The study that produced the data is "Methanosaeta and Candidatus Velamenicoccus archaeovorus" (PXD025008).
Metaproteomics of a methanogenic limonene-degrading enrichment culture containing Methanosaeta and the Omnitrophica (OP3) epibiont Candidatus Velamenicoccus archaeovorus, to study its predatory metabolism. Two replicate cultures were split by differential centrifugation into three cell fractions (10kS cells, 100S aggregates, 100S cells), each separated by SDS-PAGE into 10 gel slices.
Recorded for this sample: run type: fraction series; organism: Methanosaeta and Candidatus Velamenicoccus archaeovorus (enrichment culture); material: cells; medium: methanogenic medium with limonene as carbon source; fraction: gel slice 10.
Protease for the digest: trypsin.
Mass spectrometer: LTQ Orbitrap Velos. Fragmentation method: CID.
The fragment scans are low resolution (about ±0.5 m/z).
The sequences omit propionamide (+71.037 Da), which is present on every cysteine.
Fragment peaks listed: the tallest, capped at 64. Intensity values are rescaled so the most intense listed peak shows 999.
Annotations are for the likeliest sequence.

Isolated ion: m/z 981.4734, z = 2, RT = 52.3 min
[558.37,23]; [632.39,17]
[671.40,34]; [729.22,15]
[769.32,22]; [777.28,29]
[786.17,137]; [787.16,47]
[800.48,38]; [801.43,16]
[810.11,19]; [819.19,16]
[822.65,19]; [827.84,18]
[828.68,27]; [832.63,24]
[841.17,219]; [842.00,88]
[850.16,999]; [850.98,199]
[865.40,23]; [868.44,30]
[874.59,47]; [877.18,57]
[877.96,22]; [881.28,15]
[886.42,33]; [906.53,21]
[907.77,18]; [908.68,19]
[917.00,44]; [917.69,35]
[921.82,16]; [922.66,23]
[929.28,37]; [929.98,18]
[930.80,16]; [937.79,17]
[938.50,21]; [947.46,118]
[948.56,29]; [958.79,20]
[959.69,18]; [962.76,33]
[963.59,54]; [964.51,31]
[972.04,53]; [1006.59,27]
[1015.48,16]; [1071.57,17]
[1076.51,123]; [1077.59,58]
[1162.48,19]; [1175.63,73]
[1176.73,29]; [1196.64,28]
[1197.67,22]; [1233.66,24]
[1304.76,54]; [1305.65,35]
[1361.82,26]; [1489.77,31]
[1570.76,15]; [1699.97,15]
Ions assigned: [(558.37, "y5"), (671.40, "y6"), (769.32, "b7-H2O"), (800.48, "y7"), (801.43, "y7 M+1"), (868.44, "b8-H2O"), (874.59, "y15^2"), (886.42, "b8"), (947.46, "y8"), (948.56, "y8 M+1"), (1015.48, "b9"), (1076.51, "y9"), (1077.59, "y9 M+1"), (1175.63, "y10"), (1176.73, "y10 M+1"), (1304.76, "y11"), (1305.65, "y11 M+1"), (1489.77, "y13")]
Rank 1: TLEEGQEVEFEIEQGPK (99%)
Mods: none; Elemental formula: C85H132N20O33; Monoisotopic mass: 1960.9266 Da; Precursor neutral mass: 1960.932 Da; Stretches of unproven order: T1-L2, G5-Q6, E13-K17